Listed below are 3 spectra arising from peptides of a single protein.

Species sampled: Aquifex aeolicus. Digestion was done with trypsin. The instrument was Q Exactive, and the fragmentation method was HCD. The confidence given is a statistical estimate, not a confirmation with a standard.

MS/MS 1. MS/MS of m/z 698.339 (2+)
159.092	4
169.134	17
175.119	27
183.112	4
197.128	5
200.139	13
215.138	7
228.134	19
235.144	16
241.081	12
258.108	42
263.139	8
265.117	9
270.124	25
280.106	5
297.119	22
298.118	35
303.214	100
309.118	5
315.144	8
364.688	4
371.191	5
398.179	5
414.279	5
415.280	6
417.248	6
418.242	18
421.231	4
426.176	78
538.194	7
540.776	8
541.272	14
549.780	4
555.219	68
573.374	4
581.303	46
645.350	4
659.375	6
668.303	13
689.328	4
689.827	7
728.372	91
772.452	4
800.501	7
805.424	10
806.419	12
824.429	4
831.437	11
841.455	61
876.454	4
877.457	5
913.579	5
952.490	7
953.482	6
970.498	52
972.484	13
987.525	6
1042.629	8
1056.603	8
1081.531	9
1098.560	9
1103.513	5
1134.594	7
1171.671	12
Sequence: (-17.03)-QWQELFYDKR
How sure: near certain, 99%
Other candidates: none
Peak annotations: imm. W 159.092; y1 175.119; internal QE 258.108; a2 270.124; b2-H2O 280.106; b2 298.118; y2 303.214; internal WQ 315.144; y5²⁺ 364.688; internal QEL 371.191; a3 398.179; y3 418.242; y6²⁺ 421.231; b3 426.176; b4-NH3 538.194; y8-H2O²⁺ 540.776; y8-NH3²⁺ 541.272; y8²⁺ 549.780; b4 555.219; y4 581.303; b5 668.303; p-H2O²⁺ 689.328; p-NH3²⁺ 689.827; y5 728.372; y6-NH3 824.429; y6 841.455; y7-H2O 952.490; y7 970.498; y8-NH3 1081.531; y8 1098.560
Likely also present: VYFGVWEVNVGK (2+, m/z 698.87): b2 263.139; y4 417.248; y7 831.437; y9 987.525; y10 1134.594

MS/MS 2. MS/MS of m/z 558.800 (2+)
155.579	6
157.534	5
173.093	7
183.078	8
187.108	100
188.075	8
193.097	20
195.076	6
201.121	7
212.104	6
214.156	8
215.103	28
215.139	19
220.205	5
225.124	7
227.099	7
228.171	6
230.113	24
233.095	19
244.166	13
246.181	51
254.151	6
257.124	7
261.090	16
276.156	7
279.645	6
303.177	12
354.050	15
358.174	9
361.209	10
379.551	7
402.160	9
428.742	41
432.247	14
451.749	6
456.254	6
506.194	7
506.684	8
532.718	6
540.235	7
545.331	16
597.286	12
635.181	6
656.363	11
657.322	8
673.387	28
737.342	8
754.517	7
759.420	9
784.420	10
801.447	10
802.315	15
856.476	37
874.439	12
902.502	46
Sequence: DVTQQIADVK
How sure: near certain, 99%
Other candidates: none
Peak annotations: a2 187.108; internal VT 201.121; internal TQ-H2O 212.104; b2 215.103; y2-H2O 228.171; internal TQ 230.113; y2 246.181; internal QQ 257.124; internal TQQ 358.174; y3 361.209; y4 432.247; y8²⁺ 451.749; y5 545.331; y6-NH3 656.363; y6 673.387; y7-NH3 784.420; y7 801.447; y8 902.502

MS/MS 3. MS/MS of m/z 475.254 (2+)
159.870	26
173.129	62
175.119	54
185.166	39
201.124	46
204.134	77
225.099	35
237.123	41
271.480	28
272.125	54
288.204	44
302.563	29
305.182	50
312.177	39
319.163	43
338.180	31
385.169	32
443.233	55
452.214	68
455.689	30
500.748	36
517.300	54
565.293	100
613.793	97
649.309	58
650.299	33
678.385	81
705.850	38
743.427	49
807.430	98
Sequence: AAELIM(+15.99)SAK
How sure: near certain, 99%
Other candidates: none
Peak annotations: y2-NH3 201.124; b3 272.125; y3 305.182; y4 452.214; y5 565.293; y6 678.385; y7-CH4SO 743.427; y7 807.430

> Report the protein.
Acetolactate synthase (ilvB, O66759).

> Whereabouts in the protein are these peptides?
DVTQQIADVK (164-173), AAELIMSAK (201-209), QWQELFYDKR (486-495).

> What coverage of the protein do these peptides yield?
5% of the protein: 29 of 585 residues.